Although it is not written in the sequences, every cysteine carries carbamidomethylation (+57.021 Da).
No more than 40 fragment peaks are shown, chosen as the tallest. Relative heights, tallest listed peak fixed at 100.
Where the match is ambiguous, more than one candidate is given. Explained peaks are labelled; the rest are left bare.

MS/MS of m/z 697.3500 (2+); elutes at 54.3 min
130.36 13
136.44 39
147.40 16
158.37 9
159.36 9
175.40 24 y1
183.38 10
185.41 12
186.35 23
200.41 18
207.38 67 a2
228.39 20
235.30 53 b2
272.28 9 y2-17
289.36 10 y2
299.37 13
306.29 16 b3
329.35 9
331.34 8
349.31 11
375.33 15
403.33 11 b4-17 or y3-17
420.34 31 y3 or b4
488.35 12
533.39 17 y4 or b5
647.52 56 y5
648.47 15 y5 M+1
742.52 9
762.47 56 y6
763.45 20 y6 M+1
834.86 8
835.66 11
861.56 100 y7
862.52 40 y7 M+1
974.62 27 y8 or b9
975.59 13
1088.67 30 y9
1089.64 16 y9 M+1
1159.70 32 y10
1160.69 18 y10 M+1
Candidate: AYANIVDNIMNR - confident
PTMs: none; Chemical formula: C59H96N18O19S; Error: +2.5 ppm; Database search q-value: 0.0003; From protein: Long-chain-fatty acid-CoA ligase protein, putative (Tb11.02.2070, Q385W8); Protein positions: 329-340; Neutral mass: 1392.685 Da; Residues the ladder does not order: A1-Y2, N4-I5, N8-M10

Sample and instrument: organism=Trypanosoma brucei. Experimental condition: strain: procyclic form 29-13; material: mitochondrial extract; extract: streptavidin pulldown of biotinylated proteins; genotype: RESC6-TurboID, RESC14 RNAi. Enzyme used for proteolysis: trypsin. Note that the data were acquired on Orbitrap Fusion Lumos with HCD fragmentation. Expect fragment mass errors of up to 0.5 m/z.